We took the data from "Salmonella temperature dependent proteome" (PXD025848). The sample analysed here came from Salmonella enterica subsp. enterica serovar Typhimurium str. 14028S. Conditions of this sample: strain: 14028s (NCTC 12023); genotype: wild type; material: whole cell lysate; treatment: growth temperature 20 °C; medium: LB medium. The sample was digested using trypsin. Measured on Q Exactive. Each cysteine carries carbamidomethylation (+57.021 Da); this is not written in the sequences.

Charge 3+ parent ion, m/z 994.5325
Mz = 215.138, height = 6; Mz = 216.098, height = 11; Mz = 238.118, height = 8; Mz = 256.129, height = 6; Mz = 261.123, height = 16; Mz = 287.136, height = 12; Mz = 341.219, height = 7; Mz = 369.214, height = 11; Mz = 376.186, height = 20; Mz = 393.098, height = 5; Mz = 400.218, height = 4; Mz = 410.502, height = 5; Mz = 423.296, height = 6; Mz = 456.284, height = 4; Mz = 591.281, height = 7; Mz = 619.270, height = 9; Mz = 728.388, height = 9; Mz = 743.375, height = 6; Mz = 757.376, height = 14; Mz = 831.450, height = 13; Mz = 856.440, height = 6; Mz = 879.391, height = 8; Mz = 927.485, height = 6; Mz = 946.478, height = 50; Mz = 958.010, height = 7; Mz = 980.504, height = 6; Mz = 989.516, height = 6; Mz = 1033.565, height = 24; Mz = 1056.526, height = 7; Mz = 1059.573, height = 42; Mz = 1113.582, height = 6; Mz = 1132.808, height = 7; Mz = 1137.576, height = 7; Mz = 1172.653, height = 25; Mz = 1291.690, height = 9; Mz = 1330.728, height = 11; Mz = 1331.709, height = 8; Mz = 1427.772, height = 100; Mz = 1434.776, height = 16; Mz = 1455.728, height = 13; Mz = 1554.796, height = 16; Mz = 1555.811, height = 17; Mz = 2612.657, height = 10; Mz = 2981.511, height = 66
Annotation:
831.450	y7
946.478	y8 +D
1059.573	y9 +I
1172.653	y10 +L
1330.728	y12 +SA
1427.772	y13 +P
1291.690	y24 2+
216.098	b2 +SQ
287.136	b3 +A
400.218	b4 +I
1455.728	b14
1554.796	b15 +V
238.118	internal-PSA-H2O
256.129	internal-PSA
369.214	internal-PSAL
1555.811	b15 isotope
Likeliest peptide: SQAIEGLVKAN(+0.98)DIDVPSALIDSEIDVLR - 0.75 / none of these - 0.25